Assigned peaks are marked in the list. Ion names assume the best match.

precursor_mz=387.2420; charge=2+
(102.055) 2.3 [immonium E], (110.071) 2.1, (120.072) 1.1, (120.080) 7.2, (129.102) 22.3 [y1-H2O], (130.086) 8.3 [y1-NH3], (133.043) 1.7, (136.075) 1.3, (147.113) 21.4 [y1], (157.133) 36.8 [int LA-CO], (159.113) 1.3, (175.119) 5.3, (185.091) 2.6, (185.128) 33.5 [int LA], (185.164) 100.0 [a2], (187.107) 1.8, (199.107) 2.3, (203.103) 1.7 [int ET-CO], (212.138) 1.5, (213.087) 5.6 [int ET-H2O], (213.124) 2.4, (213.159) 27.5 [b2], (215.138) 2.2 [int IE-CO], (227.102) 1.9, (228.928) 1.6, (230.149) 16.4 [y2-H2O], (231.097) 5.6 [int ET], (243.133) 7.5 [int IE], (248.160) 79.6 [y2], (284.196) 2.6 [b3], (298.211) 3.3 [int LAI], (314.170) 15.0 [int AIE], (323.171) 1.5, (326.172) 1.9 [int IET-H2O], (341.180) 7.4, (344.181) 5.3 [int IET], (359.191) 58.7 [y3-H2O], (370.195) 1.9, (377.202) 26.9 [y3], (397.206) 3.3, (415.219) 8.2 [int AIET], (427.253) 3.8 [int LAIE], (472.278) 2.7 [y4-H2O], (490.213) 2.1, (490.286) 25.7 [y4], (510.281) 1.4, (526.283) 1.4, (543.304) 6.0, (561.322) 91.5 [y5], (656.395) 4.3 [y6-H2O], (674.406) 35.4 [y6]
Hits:
  VLAIETK - firm, 99%
Elemental formula: C35H64N8O11; Error: -0.0 ppm; Bond coverage: 6 of 6

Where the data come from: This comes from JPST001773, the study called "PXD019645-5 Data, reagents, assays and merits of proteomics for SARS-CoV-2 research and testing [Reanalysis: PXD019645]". Protein digestion was performed with trypsin. Mass spectrometer: Orbitrap Fusion Lumos.